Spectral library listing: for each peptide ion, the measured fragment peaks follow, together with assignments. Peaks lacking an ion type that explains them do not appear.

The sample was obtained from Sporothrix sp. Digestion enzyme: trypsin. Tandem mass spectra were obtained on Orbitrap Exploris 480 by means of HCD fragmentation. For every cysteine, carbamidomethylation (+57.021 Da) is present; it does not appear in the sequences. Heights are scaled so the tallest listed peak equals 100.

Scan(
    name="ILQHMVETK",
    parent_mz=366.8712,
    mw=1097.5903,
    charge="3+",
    msms=[(129.1023, 100, "y_1-H2O"), (130.0863, 27, "y_1-NH3"), (147.1129, 47, "y_1"), (199.1807, 13, "a_2"), (227.1770, 5, "b_2"), (230.1491, 5, "y_2-H2O"), (248.1606, 23, "y_2"), (359.1926, 5, "y_3-H2O"), (372.6902, 10, "y_6^2"), (379.2100, 5, "int. LQH"), (427.7149, 8, "y_7-H2O^2"), (428.2081, 13, "y_7-NH3^2"), (476.2691, 6, "y_4"), (493.2678, 6, "y_8^2"), (497.2215, 5, "int. HMVE"), (607.3145, 10, "y_5"), (744.3702, 17, "y_6")]
)
Est. probability: 99%

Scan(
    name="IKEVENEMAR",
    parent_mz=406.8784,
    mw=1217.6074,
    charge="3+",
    msms=[(158.0923, 12, "y_1-NH3"), (175.1190, 100, "y_1"), (242.1864, 30, "b_2"), (246.1556, 62, "y_2"), (377.1967, 47, "y_3"), (506.2409, 25, "y_4"), (620.2827, 19, "y_5")]
)
Est. probability: 99%